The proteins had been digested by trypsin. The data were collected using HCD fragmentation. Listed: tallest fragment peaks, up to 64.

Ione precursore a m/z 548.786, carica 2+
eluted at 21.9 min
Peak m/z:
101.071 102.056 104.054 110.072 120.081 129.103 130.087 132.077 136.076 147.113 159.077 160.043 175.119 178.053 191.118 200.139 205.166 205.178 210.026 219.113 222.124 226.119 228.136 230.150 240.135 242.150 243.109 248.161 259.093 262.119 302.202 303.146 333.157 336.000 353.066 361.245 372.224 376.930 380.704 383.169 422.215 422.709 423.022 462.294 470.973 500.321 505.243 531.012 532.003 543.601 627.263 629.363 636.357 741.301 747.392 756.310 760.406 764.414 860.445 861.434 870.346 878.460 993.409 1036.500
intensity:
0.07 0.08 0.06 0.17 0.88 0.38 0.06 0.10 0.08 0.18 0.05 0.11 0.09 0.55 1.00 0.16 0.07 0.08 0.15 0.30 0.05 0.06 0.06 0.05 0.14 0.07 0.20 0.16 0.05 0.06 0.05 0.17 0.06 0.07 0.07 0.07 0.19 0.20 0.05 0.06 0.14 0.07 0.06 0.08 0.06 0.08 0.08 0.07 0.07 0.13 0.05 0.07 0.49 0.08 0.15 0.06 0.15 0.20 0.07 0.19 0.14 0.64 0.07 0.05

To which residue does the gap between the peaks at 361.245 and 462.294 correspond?
That is a gap of 101.049, so it matches threonine (T) (residue mass 101.048).

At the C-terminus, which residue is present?
K, lysine.

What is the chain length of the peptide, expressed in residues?
A total of 10 residues.

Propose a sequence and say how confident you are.
AFNQSSTLTK
Confidence: firm

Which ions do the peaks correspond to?
147.11 (y1); 248.16 (y2); 361.25 (y3); 462.29 (y4); 636.36 (y6); 764.41 (y7); 878.46 (y8); 219.11 (b2); 333.16 (b3); 129.10 (y1-H2O); 130.09 (y1-NH3); 230.15 (y2-H2O); 747.39 (y7-NH3); 860.45 (y8-H2O); 861.43 (y8-NH3); 191.12 (a2); 243.11 (int(NQ)); 262.12 (int(FN)); 101.07 (imm. Q); 120.08 (imm. F)